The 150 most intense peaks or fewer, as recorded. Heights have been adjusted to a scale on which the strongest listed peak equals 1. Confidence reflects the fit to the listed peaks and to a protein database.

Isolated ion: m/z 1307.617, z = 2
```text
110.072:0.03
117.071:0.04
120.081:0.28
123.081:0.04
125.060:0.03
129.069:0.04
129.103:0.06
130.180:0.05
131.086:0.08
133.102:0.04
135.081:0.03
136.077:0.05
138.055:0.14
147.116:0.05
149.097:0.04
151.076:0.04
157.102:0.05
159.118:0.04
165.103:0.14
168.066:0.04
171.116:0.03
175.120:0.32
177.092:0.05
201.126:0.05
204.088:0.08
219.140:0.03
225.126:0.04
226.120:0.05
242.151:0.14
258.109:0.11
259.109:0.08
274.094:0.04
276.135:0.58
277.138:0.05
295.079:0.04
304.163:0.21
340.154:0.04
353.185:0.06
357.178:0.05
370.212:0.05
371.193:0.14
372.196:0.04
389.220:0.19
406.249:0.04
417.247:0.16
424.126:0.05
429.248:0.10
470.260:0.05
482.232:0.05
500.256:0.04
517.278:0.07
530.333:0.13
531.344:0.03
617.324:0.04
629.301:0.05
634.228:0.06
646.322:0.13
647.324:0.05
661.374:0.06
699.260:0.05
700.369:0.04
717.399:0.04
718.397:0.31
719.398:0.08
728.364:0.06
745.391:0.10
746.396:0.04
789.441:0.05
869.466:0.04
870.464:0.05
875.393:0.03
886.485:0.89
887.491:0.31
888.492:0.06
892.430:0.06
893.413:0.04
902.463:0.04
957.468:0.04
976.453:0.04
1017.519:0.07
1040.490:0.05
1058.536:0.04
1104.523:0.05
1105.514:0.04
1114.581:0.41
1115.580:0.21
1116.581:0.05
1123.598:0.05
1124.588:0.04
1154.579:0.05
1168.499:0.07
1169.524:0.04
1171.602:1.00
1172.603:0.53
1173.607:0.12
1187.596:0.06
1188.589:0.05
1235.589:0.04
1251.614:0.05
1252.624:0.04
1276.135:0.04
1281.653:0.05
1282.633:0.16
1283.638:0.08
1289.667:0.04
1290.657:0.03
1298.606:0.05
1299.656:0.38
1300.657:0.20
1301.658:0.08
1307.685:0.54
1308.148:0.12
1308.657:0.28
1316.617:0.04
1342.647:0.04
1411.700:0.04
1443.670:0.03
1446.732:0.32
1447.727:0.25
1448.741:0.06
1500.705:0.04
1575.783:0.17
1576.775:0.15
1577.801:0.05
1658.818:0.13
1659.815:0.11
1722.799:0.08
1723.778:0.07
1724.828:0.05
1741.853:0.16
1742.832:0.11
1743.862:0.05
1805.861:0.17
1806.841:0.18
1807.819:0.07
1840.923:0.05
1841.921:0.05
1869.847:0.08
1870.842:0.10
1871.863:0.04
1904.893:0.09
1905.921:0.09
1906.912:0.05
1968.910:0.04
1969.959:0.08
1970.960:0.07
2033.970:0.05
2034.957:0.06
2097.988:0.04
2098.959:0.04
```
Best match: FQLQEVM[Oxidation]M[Oxidation]EFQGPMPAGMLIER, 99%
Cleavages seen: 19 of 21; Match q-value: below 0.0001; Taxon: Homo sapiens; Order not fixed by the main ion series: F1-Q2, P15-A16
Marked peaks: y1 at 175.120, y2 at 304.163, y3 at 417.247, y4 at 530.333, y5 at 661.374, y6 at 718.397, y8 at 886.485, y9 at 1017.519, y10 at 1114.581, y11 at 1171.602, y12 at 1299.656, y13 at 1446.732, y14 at 1575.783, y15 at 1722.799, y16 at 1869.847, y17 at 1968.910, b2 at 276.135, b3 at 389.220, b4 at 517.278, b5 at 646.322, b6 at 745.391, b7 at 892.430, b9 at 1168.499, y8-NH3 at 869.466, y11-NH3 at 1154.579, y12-H2O at 1281.653, y12-NH3 at 1282.633, y15-CH4SO at 1658.818, y17-NH3 2+ at 976.453, y18-CH4SO at 2033.970, b2-NH3 at 259.109, b4-NH3 at 500.256, b5-NH3 at 629.301, b6-NH3 at 728.364, b7-NH3 at 875.393, a6 at 717.399, precursor-H2O 2+ at 1298.606, internal PAG at 226.120, internal QL at 242.151, internal QE at 258.109, internal M[Oxidation]M[Oxidation] at 295.079, internal LQE-H2O at 353.185, internal QEV at 357.178, internal QLQ at 370.212, internal LQE at 371.193, internal M[Oxidation]M[Oxidation]E at 424.126, internal LQEV at 470.260, imm F at 120.081, b2 13C at 277.138, internal LQE 13C at 372.196, b5 13C at 647.324, y6 13C at 719.398, b6 13C at 746.396, y8 13C at 887.491, y8 13C2 at 888.492, y10 13C at 1115.580, y10 13C2 at 1116.581, y11 13C at 1172.603, y11 13C2 at 1173.607, y12-NH3 13C at 1283.638, y12 13C at 1300.657, y12 13C2 at 1301.658, y13 13C at 1447.727, y13 13C2 at 1448.741, y14 13C at 1576.775, y15-CH4SO 13C at 1659.815, y16 13C at 1870.842, y18-CH4SO 13C at 2034.957

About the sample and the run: The specimen is from Homo sapiens. Sample conditions: material: integrin adhesion complexes from keratinocytes; time: 72 h culture; extract: DTBP-crosslinked integrin adhesion complex isolation, in-gel trypsin digestion. The enzyme used for digestion was trypsin. MS/MS acquired on Q Exactive HF.